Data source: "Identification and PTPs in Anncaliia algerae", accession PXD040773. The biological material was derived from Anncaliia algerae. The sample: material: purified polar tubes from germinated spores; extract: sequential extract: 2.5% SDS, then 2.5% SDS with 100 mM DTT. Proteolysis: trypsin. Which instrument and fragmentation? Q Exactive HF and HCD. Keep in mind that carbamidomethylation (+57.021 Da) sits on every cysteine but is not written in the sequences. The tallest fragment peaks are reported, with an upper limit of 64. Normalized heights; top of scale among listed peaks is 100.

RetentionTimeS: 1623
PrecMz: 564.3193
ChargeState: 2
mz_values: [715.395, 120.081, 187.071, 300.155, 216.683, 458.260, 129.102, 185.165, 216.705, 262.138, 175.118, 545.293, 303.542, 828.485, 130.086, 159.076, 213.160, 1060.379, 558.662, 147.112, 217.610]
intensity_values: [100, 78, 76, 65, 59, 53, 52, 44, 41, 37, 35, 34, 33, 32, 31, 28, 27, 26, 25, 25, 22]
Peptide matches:
- GELLGLSPVDK (confidence 99%)
PTMs: none | Monoisotopic mass: 1126.6234 Da | Precursor mass error: +0.6 ppm | Share of listed intensity explained: 58% | Bonds covered: 7 of 10 | Source protein: COPA/B TPR domain-containing protein (H312_03278, A0A059EX45) | Protein positions: 77-87 | Protein's organism: Anncaliia algerae
Annotation: 715.40 y7, 187.07 b2, 300.16 b3, 458.26 y4, 129.10 y1-H2O, 262.14 y2, 545.29 y5, 828.49 y8, 130.09 y1-NH3, 159.08 a2, 147.11 y1